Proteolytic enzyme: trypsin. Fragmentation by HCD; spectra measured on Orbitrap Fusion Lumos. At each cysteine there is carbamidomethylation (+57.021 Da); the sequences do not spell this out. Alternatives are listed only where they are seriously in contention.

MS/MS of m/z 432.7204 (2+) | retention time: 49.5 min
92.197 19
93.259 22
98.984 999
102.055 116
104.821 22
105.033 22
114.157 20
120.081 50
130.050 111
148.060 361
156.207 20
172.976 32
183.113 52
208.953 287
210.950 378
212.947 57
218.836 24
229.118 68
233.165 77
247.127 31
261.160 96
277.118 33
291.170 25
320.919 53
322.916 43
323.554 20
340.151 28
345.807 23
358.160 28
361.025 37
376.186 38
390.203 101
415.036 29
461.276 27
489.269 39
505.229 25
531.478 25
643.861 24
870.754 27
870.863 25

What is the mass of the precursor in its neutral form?
A neutral mass of 863.426 Da follows from (m/z − 1.00728) × 2.

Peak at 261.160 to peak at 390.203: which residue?
The difference is 129.043, which corresponds to glutamate (E), residue mass 129.043.

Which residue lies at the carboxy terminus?
The residue is glutamate (E).

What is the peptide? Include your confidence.
LFEVEVE (firm)

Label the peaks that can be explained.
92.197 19 n/a
93.259 22 n/a
98.984 999 n/a
102.055 116 imm E
104.821 22 n/a
105.033 22 n/a
114.157 20 n/a
120.081 50 imm F
130.050 111 y1-H2O
148.060 361 y1
156.207 20 n/a
172.976 32 n/a
183.113 52 n/a
208.953 287 n/a
210.950 378 n/a
212.947 57 n/a
218.836 24 n/a
229.118 68 y2-H2O
233.165 77 a2
247.127 31 y2
261.160 96 b2
277.118 33 n/a
291.170 25 n/a
320.919 53 n/a
322.916 43 n/a
323.554 20 n/a
340.151 28 n/a
345.807 23 n/a
358.160 28 y3-H2O
361.025 37 n/a
376.186 38 int(FEV)
390.203 101 b3
415.036 29 n/a
461.276 27 a4
489.269 39 b4
505.229 25 int(FEVE)
531.478 25 n/a
643.861 24 n/a
870.754 27 n/a
870.863 25 n/a

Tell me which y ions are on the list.
y1 and y2.